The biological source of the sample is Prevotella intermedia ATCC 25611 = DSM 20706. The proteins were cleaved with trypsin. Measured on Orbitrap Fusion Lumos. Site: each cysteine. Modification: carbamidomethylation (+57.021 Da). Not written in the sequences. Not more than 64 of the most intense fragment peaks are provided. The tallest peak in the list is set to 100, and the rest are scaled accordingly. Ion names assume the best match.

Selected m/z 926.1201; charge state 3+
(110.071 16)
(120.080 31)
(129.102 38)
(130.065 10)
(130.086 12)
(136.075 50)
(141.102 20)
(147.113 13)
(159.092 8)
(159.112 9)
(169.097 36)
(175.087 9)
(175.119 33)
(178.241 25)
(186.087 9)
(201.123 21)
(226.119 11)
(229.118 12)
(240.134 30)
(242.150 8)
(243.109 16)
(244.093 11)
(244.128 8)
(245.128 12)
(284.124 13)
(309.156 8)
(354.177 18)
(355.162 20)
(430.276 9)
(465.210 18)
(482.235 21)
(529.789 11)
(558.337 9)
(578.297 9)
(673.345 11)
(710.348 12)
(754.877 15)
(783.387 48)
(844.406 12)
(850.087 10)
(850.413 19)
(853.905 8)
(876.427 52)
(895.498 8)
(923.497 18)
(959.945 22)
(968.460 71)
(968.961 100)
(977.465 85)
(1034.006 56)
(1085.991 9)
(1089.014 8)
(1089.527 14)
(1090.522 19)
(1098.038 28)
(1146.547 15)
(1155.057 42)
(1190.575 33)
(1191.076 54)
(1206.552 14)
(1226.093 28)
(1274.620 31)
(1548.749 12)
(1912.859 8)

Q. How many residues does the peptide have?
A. Residue count: 25.

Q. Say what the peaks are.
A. {"y1 +R": 175.119, "y6": 558.337, "y10^2+": 529.789, "y13^2+ +GTE": 673.345, "y14^2+ +Y": 754.877, "y15^2+ +G": 783.387, "y16^2+ +W": 876.427, "y17^2+ +W[+15.9949]": 977.465, "y18^2+ +I": 1034.006, "y19^2+ +Q": 1098.038, "y20^2+ +N": 1155.057, "y21^2+ +A": 1190.575, "y22^2+ +A": 1226.093, "y23^2+ +P": 1274.620, "y23^3+": 850.087, "b2 +ID": 229.118, "b7": 710.348, "y15-NH3": 1548.749, "y17-H2O^2+": 968.460, "y19-NH3^2+": 1089.527, "y20-NH3^2+": 1146.547, "a2": 201.123, "int PA-CO": 141.102, "int PA": 169.097, "int AN": 186.087, "int PAA": 240.134, "int QI": 242.150, "int NQ": 243.109, "int EN": 244.093, "int DPA": 284.124, "int PAAN": 354.177, "int DPAA": 355.162, "int PAANQ": 482.235, "Y immonium": 136.075, "W immonium": 159.092, "y17-H2O^2+ iso1": 968.961, "y21^2+ iso1": 1191.076}

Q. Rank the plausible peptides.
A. IDPAANQIW[+15.9949]WGYGTETENRGGLGVR 90%